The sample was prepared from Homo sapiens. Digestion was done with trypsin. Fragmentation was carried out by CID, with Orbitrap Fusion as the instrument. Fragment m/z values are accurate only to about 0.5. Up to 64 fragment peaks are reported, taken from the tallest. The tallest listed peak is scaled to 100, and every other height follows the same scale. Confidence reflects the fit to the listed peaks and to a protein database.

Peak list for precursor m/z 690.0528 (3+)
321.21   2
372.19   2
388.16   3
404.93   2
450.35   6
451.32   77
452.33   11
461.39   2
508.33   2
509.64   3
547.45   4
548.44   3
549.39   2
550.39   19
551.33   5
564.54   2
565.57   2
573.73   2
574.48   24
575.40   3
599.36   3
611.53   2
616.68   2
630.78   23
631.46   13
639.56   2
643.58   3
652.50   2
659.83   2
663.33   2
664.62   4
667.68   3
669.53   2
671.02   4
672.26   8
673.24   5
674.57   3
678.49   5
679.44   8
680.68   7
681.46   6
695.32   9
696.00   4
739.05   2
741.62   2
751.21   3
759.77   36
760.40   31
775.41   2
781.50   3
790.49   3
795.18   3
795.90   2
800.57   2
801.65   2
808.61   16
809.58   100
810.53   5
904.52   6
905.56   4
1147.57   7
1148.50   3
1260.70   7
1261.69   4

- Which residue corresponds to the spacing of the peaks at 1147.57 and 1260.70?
  Difference 113.13, in line with leucine or isoleucine (L/I) (residue mass 113.08).

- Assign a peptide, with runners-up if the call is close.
  [+304.2071]-IEDLENEIEEVK[+304.2071], probability 0.99

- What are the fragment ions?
  451.32	y1 +K[+304.2071]
550.39	y2 +V
679.44	y3 +E
808.61	y4 +E
547.45	b2 +[+304.2071]-IE
775.41	b4 +DL
1147.57	b7 +ENE
574.48	b7²⁺
1260.70	b8 +I
630.78	b8²⁺
695.32	b9²⁺ +E
759.77	b10²⁺ +E
809.58	b11²⁺ +V
790.49	y4-H2O
452.33	y1+i
551.33	y2+i
1148.50	b7+i
1261.69	b8+i

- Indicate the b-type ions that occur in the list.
  b2, b4, b7, b8, b9, b10 and b11.

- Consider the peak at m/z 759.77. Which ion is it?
  Identity of m/z 759.77: b10²⁺ - the first 10 residues (IEDLENEIEE), charge 2+.